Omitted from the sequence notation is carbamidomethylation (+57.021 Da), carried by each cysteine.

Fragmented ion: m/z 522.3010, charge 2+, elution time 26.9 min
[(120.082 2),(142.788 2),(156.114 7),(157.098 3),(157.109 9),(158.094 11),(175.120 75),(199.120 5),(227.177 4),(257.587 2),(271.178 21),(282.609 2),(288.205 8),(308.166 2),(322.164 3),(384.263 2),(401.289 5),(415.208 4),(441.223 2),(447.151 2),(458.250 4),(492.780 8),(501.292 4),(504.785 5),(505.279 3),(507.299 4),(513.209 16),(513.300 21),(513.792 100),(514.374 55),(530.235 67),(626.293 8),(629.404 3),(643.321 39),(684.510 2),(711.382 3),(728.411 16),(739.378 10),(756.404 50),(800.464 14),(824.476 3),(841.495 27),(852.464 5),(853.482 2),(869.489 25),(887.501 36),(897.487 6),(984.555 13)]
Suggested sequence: RSGNDLIIR, probability 99%
Calculated monoisotopic mass: 1042.5883 Da
Error: -0.9 ppm
Matched intensity: 88%
Backbone bonds with an ion: 7 of 8
Peak assignments: 513.79 (parent-NH3²⁺); 175.12 (y1); 530.24 (b5); 514.37 (y4); 756.40 (b7); 643.32 (b6); 887.50 (y8); 841.50 (a8); 869.49 (b8); 271.18 (y2-NH3); 513.30 (parent-H2O²⁺); 728.41 (a7); 513.21 (b5-NH3); 800.46 (y7); 158.09 (y1-NH3); 739.38 (b7-NH3); 157.11 (y1-H2O); 288.21 (y2); 626.29 (b6-NH3); 852.46 (b8-NH3); 401.29 (y3); 415.21 (b4); 227.18 (internal-LI); 629.40 (y5); 322.16 (b6²⁺); 384.26 (y3-NH3)

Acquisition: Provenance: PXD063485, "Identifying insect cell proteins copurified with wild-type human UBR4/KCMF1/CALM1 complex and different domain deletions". Organism of origin: Trichoplusia ni. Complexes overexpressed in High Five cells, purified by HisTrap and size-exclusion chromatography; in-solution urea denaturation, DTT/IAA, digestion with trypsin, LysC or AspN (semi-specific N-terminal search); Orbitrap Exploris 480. Recorded for this sample: strain: High Five cells; material: purified recombinant human UBR4/KCMF1/CALM1 complex with copurified insect proteins; extract: HisTrap affinity and size-exclusion purification. The sample was digested using trypsin. MS2 spectra: HCD, acquired on Orbitrap Exploris 480.